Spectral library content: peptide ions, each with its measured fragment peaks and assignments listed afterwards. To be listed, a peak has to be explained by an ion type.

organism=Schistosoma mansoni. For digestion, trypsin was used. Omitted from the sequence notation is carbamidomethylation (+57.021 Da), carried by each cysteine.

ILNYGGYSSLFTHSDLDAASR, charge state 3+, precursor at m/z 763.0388
175.119	100	y1
199.180	71	a2
227.175	38	b2
308.162	21	y6-NH3++
315.177	26	y3-H2O
341.217	21	b3
404.225	43	y4
449.239	36	internal-SLFT
632.335	25	y6
834.397	32	y8
892.426	23	y17++
971.463	53	y9
1072.502	49	y10
1219.576	40	y11
Confidence: 99%

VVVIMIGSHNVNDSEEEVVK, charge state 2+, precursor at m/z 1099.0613
171.149	33	a2
185.165	13	internal-VI-CO
199.144	83	b2
213.160	15	internal-VI
241.080	8	internal-EE-H2O
246.181	26	y2
259.093	7	internal-EE
298.212	100	b3
312.228	18	internal-VVI
344.199	16	internal-VIM
383.302	8	a4
411.297	36	b4
443.267	30	internal-VVIM
474.293	7	y4
542.334	12	b5
603.332	7	y5
819.410	24	y7
1048.485	15	y9
1149.648	7	b11
1398.625	8	y12
1542.686	19	y14
1655.755	21	y15
1786.827	7	y16
Confidence: 99%